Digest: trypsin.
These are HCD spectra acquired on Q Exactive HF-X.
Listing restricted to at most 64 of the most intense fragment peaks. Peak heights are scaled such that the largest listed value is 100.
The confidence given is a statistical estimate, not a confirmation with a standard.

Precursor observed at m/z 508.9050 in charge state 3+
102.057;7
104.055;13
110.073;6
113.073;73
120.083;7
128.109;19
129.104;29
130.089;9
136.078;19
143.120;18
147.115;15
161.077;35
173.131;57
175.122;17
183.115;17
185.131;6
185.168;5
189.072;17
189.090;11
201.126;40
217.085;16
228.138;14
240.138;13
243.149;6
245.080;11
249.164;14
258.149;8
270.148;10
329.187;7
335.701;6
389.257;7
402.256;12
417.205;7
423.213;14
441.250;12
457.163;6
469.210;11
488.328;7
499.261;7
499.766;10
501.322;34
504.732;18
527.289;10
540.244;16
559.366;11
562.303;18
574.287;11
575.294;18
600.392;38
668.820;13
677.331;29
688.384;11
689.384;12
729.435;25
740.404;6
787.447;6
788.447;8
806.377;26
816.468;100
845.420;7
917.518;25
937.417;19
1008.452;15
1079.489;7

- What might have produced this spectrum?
  1. GMGSLAAMEN(deam)GSKDR (99%)

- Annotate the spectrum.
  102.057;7 immonium E
104.055;13 immonium M
110.073;6 n/a
113.073;73 n/a
120.083;7 n/a
128.109;19 n/a
129.104;29 n/a
130.089;9 n/a
136.078;19 n/a
143.120;18 n/a
147.115;15 n/a
161.077;35 a2
173.131;57 n/a
175.122;17 y1
183.115;17 n/a
185.131;6 n/a
185.168;5 n/a
189.072;17 b2
189.090;11 n/a
201.126;40 n/a
217.085;16 n/a
228.138;14 n/a
240.138;13 GSL-H2O internal
243.149;6 n/a
245.080;11 n/a
249.164;14 n/a
258.149;8 GSL internal
270.148;10 n/a
329.187;7 GSLA internal
335.701;6 n/a
389.257;7 n/a
402.256;12 n/a
417.205;7 n/a
423.213;14 n/a
441.250;12 n/a
457.163;6 n/a
469.210;11 y8²⁺
488.328;7 n/a
499.261;7 n/a
499.766;10 n/a
501.322;34 n/a
504.732;18 y9²⁺
527.289;10 n/a
540.244;16 y10²⁺
559.366;11 n/a
562.303;18 y5
574.287;11 n/a
575.294;18 n/a
600.392;38 n/a
668.820;13 y13²⁺
677.331;29 y6
688.384;11 n/a
689.384;12 n/a
729.435;25 n/a
740.404;6 n/a
787.447;6 n/a
788.447;8 n/a
806.377;26 y7
816.468;100 n/a
845.420;7 n/a
917.518;25 n/a
937.417;19 y8
1008.452;15 y9
1079.489;7 y10

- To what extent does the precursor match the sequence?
  The calculated m/z equals 508.8976; accordingly, the error equals +14.6 ppm.

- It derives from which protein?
  Inosine-5'-monophosphate dehydrogenase (guaB, A0A1D2KFH5, Brochothrix thermosphacta), residues 390 to 404.